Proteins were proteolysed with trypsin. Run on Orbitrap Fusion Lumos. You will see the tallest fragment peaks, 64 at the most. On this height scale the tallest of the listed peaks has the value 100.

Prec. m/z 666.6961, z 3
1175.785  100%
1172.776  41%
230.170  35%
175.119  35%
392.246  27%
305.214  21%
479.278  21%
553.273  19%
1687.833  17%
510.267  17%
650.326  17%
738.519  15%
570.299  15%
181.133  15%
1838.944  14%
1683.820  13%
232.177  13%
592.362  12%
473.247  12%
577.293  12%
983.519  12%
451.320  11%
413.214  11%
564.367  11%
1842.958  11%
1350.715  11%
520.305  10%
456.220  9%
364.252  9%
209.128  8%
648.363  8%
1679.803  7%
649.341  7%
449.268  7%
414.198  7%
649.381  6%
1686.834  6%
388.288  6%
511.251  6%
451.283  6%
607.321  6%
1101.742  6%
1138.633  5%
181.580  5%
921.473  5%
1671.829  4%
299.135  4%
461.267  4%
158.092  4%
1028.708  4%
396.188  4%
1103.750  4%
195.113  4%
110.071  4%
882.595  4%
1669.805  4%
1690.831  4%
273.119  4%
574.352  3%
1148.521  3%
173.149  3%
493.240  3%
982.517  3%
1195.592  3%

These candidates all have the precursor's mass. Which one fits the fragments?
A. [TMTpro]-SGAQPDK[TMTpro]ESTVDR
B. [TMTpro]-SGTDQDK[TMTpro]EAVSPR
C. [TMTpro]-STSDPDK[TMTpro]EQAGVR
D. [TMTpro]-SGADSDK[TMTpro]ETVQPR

Option: A; peptide: [TMTpro]-SGAQPDK[TMTpro]ESTVDR.

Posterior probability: 0.99
Fragment assignments:
- y1, 175.119
- y3++, 195.113
- y5, 577.293
- y7, 1138.633
- y9, 1350.715
- b1, 392.246
- b2, 449.268
- b3, 520.305
- b4, 648.363
- y1-NH3, 158.092
- y2-NH3, 273.119
- a1, 364.252
- cleaved tag, 305.214